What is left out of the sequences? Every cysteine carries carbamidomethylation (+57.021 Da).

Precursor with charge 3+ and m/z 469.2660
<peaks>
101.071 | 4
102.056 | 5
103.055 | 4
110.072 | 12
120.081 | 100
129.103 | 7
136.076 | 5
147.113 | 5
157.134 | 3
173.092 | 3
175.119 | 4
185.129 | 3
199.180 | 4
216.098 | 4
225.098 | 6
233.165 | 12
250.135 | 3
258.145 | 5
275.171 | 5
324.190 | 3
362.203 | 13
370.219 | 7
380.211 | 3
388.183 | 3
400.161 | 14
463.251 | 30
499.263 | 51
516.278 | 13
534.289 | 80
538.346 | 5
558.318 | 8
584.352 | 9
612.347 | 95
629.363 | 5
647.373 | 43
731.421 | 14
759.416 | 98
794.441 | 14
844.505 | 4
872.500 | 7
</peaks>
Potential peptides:
  RNVELFIATSQK: 99%
Elemental formula: C62H104N18O19
Error: +2.6 ppm
Intensity explained: 89%
Bond coverage: 9 of 11
Protein match: Condensin-2 complex subunit H2 (NCAPH2, Q6IBW4)
Species: Homo sapiens
Precursor neutral mass: 1404.776 Da
What each peak is:
ion	m/z
y1	147.11
y2	275.17
y3	362.20
y4	463.25
y5	534.29
y6	647.37
y6 2+	324.19
y7	794.44
b3	370.22
b4	499.26
b4 2+	250.14
b5	612.35
b6	759.42
b6 2+	380.21
b7	872.50
y1-H2O	129.10
y2-NH3	258.15
y3-NH3 2+	173.09
y5-H2O	516.28
y6-H2O	629.36
a5	584.35
a6	731.42
a7	844.51
int. IA-CO	157.13
int. IA	185.13
int. SQ	216.10
int. ATSQ	388.18
immonium Q	101.07
immonium E	102.06
immonium F	120.08

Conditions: Species sampled: Homo sapiens. Proteins were subjected to digestion with trypsin. Fragmentation type: HCD.